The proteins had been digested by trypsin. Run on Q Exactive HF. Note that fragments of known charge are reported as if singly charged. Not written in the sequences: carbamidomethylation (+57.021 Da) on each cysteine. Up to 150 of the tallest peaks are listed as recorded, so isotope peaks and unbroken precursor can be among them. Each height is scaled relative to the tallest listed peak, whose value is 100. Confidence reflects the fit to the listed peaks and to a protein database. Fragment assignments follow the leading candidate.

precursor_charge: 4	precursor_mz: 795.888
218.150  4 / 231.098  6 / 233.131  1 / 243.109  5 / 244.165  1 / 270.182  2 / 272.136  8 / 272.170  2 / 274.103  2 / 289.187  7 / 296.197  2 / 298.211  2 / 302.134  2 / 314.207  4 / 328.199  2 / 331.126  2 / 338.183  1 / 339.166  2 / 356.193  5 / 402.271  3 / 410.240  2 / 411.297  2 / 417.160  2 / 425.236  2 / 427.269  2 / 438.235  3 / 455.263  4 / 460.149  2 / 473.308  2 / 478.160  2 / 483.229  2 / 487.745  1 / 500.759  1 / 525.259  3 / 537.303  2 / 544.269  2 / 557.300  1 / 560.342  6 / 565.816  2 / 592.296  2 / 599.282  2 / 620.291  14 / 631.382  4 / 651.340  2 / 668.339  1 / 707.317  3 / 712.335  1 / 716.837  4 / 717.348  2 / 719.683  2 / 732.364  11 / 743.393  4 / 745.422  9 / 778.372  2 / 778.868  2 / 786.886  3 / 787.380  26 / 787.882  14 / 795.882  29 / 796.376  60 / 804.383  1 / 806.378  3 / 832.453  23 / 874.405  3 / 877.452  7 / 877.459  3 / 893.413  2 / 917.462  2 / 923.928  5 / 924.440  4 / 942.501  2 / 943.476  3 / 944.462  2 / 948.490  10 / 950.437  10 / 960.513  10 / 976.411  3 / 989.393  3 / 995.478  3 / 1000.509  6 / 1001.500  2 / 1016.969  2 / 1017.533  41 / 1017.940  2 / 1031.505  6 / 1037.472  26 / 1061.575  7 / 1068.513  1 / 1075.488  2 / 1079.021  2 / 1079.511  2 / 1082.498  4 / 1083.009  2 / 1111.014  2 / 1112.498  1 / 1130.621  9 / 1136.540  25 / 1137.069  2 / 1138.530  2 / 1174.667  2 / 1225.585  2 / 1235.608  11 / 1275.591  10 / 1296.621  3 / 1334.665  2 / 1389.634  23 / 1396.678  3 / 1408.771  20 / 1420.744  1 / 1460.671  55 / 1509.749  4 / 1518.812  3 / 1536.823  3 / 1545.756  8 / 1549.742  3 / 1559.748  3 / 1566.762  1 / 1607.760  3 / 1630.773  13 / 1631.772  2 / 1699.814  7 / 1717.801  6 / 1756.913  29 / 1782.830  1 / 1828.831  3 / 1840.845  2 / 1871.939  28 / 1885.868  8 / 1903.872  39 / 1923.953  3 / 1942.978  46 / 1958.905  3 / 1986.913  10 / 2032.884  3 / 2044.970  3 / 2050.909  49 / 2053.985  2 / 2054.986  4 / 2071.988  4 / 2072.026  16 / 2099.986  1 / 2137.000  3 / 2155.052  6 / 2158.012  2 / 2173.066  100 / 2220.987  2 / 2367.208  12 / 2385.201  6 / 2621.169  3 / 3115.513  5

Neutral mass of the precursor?
3179.523 Da, which is the difference m/z − 1.00728 multiplied by 4.

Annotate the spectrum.
218.150 y2 +AK, 289.187 y3 +A, 402.271 y4 +L, 473.308 y5 +A, 560.342 y6 +S, 631.382 y7 +A, 745.422 y8 +N, 832.453 y9 +S, 960.513 y10 +Q, 1017.533 y11 +G, 1130.621 y12 +I, 565.816 y12^2, 1334.665 y14 +GM(ox), 732.364 y15^2 +E, 1607.760 y17 +GS, 272.136 b2 +RD, 483.229 b4 +PN, 620.291 b5 +H, 717.348 b6 +P, 804.383 b7 +S, 917.462 b8 +L, 487.745 b9^2 +G, 1031.505 b10 +G, 1275.591 b12 +PM(ox), 1389.634 b13 +N, 1460.671 b14 +A, 787.380 b15^2 +I, 525.259 b15^3, 1630.773 b16 +G, 544.269 b16^3, 1717.801 b17 +S, 923.928 b18^2 +E, 1903.872 b19 +G, 2050.909 b20 +M(ox), 1082.498 b21^2 +I, 1111.014 b22^2 +G, 2621.169 b26, 874.405 b26^3, 942.501 y10-18, 943.476 y10-17, 1000.509 y11-17, 500.759 y11-17^2, 557.300 y12-17^2, 944.462 y20-18^2, 302.134 b5-17^2, 1396.678 b14-64, 1509.749 b15-64, 778.372 b15-18^2, 1699.814 b17-18, 1828.831 b18-18, 1885.868 b19-18, 1986.913 b20-64, 2032.884 b20-18, 2099.986 b21-64, 592.296 a5, 795.882 parent^4, 274.103 int(GSE), 331.126 int(GSEG), 356.193 int(NAIG), 778.868 b15-18^2 isotope, 787.882 b15^2 isotope, 1083.009 b21^2 isotope, 1631.772 b16 isotope

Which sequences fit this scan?
RDPNHPSLGGPM(ox)NAIGSEGM(ox)IGQSNASALAAK, firm

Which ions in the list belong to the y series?
y2, y3, y4, y5, y6, y7, y8, y9, y10, y11, y12, y14, y15 and y17.

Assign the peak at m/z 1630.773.
The annotation at m/z 1630.773 is b16, which stands for the first 16 residues (RDPNHPSLGGPMNAIG), charge 1+.

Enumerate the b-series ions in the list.
b2, b4, b5, b6, b7, b8, b9, b10, b12, b13, b14, b15, b16, b17, b18, b19, b20, b21, b22 and b26.